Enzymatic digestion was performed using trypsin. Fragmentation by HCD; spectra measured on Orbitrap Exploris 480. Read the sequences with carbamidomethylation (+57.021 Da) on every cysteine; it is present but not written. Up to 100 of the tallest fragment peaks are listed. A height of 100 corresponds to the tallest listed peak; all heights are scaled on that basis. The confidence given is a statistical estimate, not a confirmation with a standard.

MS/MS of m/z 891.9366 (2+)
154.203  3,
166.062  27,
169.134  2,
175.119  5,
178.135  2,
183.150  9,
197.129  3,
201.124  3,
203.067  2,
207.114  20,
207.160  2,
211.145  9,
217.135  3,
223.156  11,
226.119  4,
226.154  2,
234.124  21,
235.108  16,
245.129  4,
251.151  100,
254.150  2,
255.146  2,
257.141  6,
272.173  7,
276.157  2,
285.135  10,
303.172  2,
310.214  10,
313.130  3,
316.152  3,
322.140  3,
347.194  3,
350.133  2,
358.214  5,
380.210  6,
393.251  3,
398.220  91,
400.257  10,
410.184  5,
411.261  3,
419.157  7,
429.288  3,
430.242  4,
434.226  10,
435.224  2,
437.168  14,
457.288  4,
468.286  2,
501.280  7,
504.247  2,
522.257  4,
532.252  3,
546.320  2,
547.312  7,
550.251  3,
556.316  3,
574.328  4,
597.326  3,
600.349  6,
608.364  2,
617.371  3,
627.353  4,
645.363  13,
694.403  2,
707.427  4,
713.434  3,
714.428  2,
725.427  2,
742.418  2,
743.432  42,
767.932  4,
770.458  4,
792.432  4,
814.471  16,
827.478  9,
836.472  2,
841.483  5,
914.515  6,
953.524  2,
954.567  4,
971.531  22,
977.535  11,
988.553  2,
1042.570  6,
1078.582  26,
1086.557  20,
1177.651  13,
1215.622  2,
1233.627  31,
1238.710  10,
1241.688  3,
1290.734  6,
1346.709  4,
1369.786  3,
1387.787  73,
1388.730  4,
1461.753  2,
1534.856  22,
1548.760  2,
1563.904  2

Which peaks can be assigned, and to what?
175.119 = y1, 272.173 = y2, 430.242 = y4, 501.280 = y5, 600.349 = y6, 713.434 = y7, 770.458 = y8, 827.478 = y9, 914.515 = y10, 971.531 = y11, 1086.557 = y12, 1233.627 = y13, 1346.709 = y14, 1548.760 = y16, 235.108 = b2, 322.140 = b3, 437.168 = b4, 550.251 = b5, 255.146 = y2-NH3, 953.524 = y11-H2O, 1215.622 = y13-H2O, 419.157 = b4-H2O, 207.114 = a2, 522.257 = a5, 316.152 = internal-SDI, 350.133 = internal-FSD

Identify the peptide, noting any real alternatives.
SFSDIFDGSGGIVAGTPR
Assignment confidence: confident, 99%

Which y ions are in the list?
y1, y2, y4, y5, y6, y7, y8, y9, y10, y11, y12, y13, y14 and y16.

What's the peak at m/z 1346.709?
The peak at m/z 1346.709 is the ion y14, which here means the last 14 residues (IFDGSGGIVAGTPR), charge 1+.

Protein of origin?
Thrombospondin-like N-terminal domain-containing protein (A0A8R2DNN2), residues 1050 to 1067 (shared; other genes: 7).

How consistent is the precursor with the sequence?
The expected m/z is 891.9365, making the error +0.1 ppm.